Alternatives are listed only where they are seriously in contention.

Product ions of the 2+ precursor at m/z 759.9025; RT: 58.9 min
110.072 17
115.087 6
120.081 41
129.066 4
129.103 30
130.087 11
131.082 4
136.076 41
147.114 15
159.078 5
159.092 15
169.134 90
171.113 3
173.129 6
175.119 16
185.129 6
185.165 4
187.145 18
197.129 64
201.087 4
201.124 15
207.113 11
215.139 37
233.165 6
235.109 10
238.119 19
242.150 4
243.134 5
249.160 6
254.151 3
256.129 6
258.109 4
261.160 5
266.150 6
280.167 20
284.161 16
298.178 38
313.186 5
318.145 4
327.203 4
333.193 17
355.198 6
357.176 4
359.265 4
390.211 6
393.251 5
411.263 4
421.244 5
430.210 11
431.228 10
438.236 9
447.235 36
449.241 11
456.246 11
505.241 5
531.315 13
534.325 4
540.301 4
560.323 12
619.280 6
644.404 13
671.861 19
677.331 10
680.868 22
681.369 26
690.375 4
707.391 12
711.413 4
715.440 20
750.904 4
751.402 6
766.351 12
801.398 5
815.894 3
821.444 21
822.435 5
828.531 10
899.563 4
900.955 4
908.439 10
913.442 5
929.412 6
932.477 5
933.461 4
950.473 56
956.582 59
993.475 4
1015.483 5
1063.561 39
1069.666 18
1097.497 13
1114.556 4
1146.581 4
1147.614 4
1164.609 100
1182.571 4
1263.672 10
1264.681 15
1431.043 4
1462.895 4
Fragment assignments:
y1	147.114
y2	333.193
y3	447.235
y4	560.323
y5	707.391
y6	821.444
y7	950.473
y8	1063.561
y9	1164.609
y10	1263.672
y11++	680.868
b2	159.078
b3	256.129
b4	355.198
b5	456.246
y1-H2O	129.103
y1-NH3	130.087
y3-NH3	430.210
y7-H2O	932.477
y7-NH3	933.461
y9-H2O	1146.581
y11-H2O++	671.861
b3-H2O	238.119
b5-H2O	438.236
a2	131.082
a4	327.203
parent-H2O++	750.904
internal TPV-H2O	280.167
internal TPV	298.178
internal IEN	357.176
internal PVTI	411.263
internal PVTIE	540.301
F immonium	120.081
W immonium	159.092
y11++ isotope	681.369
parent-H2O++ isotope	751.402
y10 isotope	1264.681
Top candidate: GTPVTIENFLNWK
Chance of being right: 99%
Runners-up: -
Mods: none
Elemental formula: C71H107N17O20
Error: +1.7 ppm
Explained intensity: 48%
Cleavages seen: 11 of 12
Neutral mass: 1517.790 Da
Stretches of unproven order: G1-T2

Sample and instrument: Organism of origin: Homo sapiens. Note that fragmentation was by HCD.